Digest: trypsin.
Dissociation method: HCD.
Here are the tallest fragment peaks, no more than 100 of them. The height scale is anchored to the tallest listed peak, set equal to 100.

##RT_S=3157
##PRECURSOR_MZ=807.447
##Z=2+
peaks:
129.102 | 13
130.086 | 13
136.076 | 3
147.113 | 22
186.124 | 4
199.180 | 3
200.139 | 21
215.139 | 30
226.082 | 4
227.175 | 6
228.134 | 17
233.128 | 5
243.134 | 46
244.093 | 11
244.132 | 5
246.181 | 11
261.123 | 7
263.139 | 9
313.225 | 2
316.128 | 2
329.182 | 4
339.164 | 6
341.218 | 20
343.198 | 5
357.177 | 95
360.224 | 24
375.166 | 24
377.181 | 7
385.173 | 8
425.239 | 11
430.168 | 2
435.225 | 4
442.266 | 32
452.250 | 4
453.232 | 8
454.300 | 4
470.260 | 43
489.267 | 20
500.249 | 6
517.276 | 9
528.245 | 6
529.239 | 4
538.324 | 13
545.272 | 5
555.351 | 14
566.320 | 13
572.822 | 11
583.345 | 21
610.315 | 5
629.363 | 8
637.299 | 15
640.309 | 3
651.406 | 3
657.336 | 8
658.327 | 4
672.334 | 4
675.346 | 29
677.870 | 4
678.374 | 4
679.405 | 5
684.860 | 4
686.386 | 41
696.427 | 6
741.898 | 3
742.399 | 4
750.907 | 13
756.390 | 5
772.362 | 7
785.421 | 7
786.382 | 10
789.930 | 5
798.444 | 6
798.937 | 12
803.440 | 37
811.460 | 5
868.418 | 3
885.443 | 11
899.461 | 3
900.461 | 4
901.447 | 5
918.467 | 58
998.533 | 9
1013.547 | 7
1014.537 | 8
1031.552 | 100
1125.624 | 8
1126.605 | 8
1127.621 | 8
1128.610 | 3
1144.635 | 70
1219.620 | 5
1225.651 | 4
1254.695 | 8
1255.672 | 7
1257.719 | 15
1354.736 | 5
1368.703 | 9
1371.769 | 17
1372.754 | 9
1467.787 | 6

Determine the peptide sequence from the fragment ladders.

Precursor neutral mass is 1612.879 Da (m/z 807.447, charge state 2+).

y-ion series, C-terminus onward, starting at 19.018 (water plus a proton):
y1 147.113: +128.095 = K
y2 246.181: +99.068 = V
y3 360.224: +114.043 = N
y4 489.267: +129.043 = E
y5 675.346: +186.079 = W
y6 803.440: +128.094 = K
y7 918.467: +115.027 = D
y8 1031.552: +113.085 = L/I
y9 1144.635: +113.083 = L/I
y10 1257.719: +113.084 = L/I
y11 1371.769: +114.050 = N
Last y ion to MH+: 242.12 = perhaps E + L/I, or N + Q (order unknown)

b series, reading in from the N-terminus, initial value a proton (1.007):
b2 243.134: +242.127 = perhaps E + L/I, or K + N (order unknown)
b3 357.177: +114.043 = N
b4 470.260: +113.083 = L/I
b5 583.345: +113.085 = L/I
b6 696.427: +113.082 = L/I
b7 811.460: +115.033 = D
b9 1125.624: +314.164 = perhaps K + W (order unknown)
b11 1368.703: +243.079 = perhaps D + Q, or E + N (order unknown)
b12 1467.787: +99.084 = V
Delta (MH+ - H2O - last b): 128.09 = K

Partial sequence: [242.127 Da]NLLLDKWENVK. Mass does not tell L from I, so L stands for either.

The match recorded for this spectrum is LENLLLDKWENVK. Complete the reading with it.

242.127: LE, 242.127 by calculation
Whole peptide: calculated 1612.882 Da, measured 1612.879.

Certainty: 99%
Annotation:
147.113: y1
246.181: y2
360.224: y3
489.267: y4
675.346: y5
803.440: y6
918.467: y7
1031.552: y8
1144.635: y9
572.822: y9++
1257.719: y10
629.363: y10++
1371.769: y11
686.386: y11++
750.907: y12++
243.134: b2
357.177: b3
470.260: b4
583.345: b5
696.427: b6
811.460: b7
1125.624: b9
1368.703: b11
684.860: b11++
1467.787: b12
129.102: y1-H2O
130.086: y1-NH3
343.198: y3-NH3
657.336: y5-H2O
900.461: y7-H2O
901.447: y7-NH3
1013.547: y8-H2O
1354.736: y11-NH3
677.870: y11-NH3++
741.898: y12-H2O++
742.399: y12-NH3++
339.164: b3-H2O
452.250: b4-H2O
453.232: b4-NH3
566.320: b5-NH3
679.405: b6-NH3
215.139: a2
329.182: a3
442.266: a4
555.351: a5
798.444: p-H2O++
798.937: p-NH3++
199.180: internal LL-CO
200.139: internal NL-CO
226.082: internal EN-H2O
227.175: internal LL
228.134: internal NL
244.093: internal EN
316.128: internal WE
341.218: internal NLL
454.300: internal NLLL
529.239: internal WENV
678.374: y11-NH3++ M+1